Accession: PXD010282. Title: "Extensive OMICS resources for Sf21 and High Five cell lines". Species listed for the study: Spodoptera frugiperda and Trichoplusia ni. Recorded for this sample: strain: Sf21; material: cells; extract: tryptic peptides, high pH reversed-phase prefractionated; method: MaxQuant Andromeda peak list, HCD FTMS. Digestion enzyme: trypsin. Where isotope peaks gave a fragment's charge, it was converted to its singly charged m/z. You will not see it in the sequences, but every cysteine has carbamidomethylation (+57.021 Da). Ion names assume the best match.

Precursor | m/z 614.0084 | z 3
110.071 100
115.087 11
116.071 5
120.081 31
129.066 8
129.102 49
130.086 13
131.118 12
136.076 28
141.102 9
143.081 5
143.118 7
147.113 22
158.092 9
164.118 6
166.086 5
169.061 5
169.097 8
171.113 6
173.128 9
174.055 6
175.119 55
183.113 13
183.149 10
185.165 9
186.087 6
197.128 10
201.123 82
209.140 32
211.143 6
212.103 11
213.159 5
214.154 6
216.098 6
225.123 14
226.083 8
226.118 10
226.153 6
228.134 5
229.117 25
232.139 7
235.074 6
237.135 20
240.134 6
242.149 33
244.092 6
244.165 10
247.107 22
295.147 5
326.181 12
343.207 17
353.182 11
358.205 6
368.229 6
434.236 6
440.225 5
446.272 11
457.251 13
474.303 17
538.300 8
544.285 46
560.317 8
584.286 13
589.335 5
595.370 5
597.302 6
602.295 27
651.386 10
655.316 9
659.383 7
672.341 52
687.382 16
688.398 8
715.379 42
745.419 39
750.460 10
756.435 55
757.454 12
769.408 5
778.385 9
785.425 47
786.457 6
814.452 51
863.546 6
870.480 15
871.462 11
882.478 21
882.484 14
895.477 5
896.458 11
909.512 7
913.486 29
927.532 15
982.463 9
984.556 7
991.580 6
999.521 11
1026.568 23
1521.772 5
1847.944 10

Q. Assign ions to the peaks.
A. y1-17 at 158.092, y1 at 175.119, b2 at 226.153, b5^2+ at 228.134, int. PAA at 240.134, y3-17 at 326.181, y3 at 343.207, b4 at 368.229, y4-17 at 440.225, y4 at 457.251, b6-64 at 538.300, y5 at 544.285, b6-18 at 584.286, b6 at 602.295, y6-17 at 655.316, y6 at 672.341, a7 at 687.382, b7 at 715.379, y7 at 785.425, a8 at 786.457, b8 at 814.452, y8-18 at 895.477, y8-17 at 896.458, y8 at 913.486, b9 at 927.532, y9 at 1026.568

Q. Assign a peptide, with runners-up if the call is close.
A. KPAASM(+15.99)IVLQLQSNPAR [secure, 99%]

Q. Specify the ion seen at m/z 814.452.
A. It is b8 at m/z 814.452: the first 8 residues (KPAASMIV), charge 1+.